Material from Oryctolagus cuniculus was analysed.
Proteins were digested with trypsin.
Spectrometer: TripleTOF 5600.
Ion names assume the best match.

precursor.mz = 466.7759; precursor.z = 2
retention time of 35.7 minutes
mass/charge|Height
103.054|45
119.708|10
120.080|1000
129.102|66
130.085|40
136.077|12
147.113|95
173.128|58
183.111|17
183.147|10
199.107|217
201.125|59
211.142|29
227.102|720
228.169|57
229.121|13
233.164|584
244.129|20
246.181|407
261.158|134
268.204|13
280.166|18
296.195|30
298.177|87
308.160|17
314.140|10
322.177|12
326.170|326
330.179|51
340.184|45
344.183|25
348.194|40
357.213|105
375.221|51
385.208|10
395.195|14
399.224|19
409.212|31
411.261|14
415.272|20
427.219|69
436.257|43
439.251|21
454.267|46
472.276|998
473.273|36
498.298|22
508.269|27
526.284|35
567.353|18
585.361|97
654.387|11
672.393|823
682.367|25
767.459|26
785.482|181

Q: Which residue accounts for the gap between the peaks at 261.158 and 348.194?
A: Delta = 87.036; match: serine (S) (residue mass 87.032).

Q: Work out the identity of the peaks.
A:
147.113: y1 +K
246.181: y2 +V
375.221: y3 +E
472.276: y4 +P
585.361: y5 +L
672.393: y6 +S
785.482: y7 +L
261.158: b2 +FL
348.194: b3 +S
129.102: y1-H2O
130.085: y1-NH3
228.169: y2-H2O
357.213: y3-H2O
454.267: y4-H2O
567.353: y5-H2O
654.387: y6-H2O
767.459: y7-H2O
330.179: b3-H2O
233.164: a2
173.128: internal LS-CO
199.107: internal PE-CO
201.125: internal LS
227.102: internal PE
280.166: internal SLP-H2O
298.177: internal SLP
308.160: internal PEV-H2O
322.177: internal LPE-H2O
326.170: internal PEV
340.184: internal LPE
411.261: internal LSLP
427.219: internal SLPE
120.080: Imm-F

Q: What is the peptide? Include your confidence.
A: FLSLPEVK
ID confidence: 0.99

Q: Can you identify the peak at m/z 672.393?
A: The peak at m/z 672.393 is assigned to y6, which represents the last 6 residues (SLPEVK), charge 1+.